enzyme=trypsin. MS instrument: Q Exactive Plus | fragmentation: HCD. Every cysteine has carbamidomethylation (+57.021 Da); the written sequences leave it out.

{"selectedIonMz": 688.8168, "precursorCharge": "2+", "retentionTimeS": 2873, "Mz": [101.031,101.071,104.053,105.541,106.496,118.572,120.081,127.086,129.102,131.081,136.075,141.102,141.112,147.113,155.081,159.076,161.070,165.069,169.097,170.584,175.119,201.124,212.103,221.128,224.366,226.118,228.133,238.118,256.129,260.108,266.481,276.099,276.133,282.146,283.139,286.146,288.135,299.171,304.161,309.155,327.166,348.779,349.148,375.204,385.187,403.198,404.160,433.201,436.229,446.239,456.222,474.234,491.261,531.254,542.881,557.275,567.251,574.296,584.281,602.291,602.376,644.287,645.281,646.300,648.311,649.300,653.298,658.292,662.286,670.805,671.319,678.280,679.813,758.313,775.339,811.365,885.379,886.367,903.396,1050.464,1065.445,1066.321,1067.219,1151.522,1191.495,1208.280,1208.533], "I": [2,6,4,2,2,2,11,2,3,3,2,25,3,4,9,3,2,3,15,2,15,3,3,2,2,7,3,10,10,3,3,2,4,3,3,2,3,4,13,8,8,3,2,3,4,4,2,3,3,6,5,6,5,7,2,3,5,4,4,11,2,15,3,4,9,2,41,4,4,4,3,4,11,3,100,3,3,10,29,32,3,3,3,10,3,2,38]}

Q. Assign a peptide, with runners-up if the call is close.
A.
1. APGTFQPNMEER: very strong

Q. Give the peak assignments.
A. 101.071 (imm Q), 104.053 (imm M), 120.081 (imm F), 127.086 (int(PG-28)), 131.081 (int(GT-28)), 141.102 (a2), 155.081 (int(PG)), 159.076 (int(GT)), 169.097 (b2), 175.119 (y1), 212.103 (int(PN)), 226.118 (b3), 238.118 (int(PGT-18)), 256.129 (int(PGT)), 276.133 (int(FQ)), 299.171 (a4), 304.161 (y2), 309.155 (b4-18), 327.166 (b4), 403.198 (int(PGTF)), 433.201 (y3), 446.239 (a5), 456.222 (b5-18), 474.234 (b5), 531.254 (int(PGTFQ)), 567.251 (y9-18^2+), 574.296 (a6), 584.281 (b6-18), 602.291 (b6), 644.287 (y11-18^2+), 653.298 (y11^2+), 678.280 (y5), 679.813 (precursor-18^2+), 758.313 (y6-17), 775.339 (y6), 885.379 (y7-18), 886.367 (y7-17), 903.396 (y7), 1050.464 (y8), 1151.522 (y9), 1208.533 (y10)